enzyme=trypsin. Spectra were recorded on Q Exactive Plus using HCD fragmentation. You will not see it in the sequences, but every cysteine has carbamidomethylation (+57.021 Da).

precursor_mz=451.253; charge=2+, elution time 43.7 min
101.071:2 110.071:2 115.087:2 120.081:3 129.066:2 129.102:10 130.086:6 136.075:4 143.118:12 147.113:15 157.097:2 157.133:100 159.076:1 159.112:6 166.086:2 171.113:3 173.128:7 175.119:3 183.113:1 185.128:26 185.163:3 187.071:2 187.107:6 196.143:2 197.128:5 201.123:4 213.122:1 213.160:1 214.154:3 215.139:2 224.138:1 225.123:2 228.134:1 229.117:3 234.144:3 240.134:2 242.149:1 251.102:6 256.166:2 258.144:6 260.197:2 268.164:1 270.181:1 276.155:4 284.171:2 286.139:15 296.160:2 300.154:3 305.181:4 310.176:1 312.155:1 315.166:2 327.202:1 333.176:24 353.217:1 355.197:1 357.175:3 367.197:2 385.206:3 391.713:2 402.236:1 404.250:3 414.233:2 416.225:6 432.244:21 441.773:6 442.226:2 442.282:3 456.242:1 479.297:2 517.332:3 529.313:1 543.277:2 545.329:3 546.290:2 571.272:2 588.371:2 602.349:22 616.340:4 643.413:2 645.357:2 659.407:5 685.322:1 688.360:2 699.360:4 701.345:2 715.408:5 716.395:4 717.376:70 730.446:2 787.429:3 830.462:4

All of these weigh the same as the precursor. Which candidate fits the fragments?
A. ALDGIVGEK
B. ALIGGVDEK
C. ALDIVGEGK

The answer is A.

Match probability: 0.99
Fragment ions: 129.102 is y1-H2O, 130.086 is y1-NH3, 143.118 is internal GI-CO, 147.113 is y1, 157.097 is internal VG, 157.133 is a2, 159.076 is internal GE-CO, 171.113 is internal GI, 185.128 is b2, 185.163 is internal IV-CO, 187.071 is internal GE, 201.123 is internal LD-CO, 213.160 is internal IV, 229.117 is internal LD, 258.144 is y2-H2O, 270.181 is internal GIV, 276.155 is y2, 286.139 is internal LDG, 300.154 is b3, 315.166 is y3-H2O, 327.202 is internal GIVG, 333.176 is y3, 357.175 is b4, 385.206 is internal DGIV, 414.233 is y4-H2O, 432.244 is y4, 545.329 is y5, 602.349 is y6, 699.360 is y7-H2O, 717.376 is y7, 830.462 is y8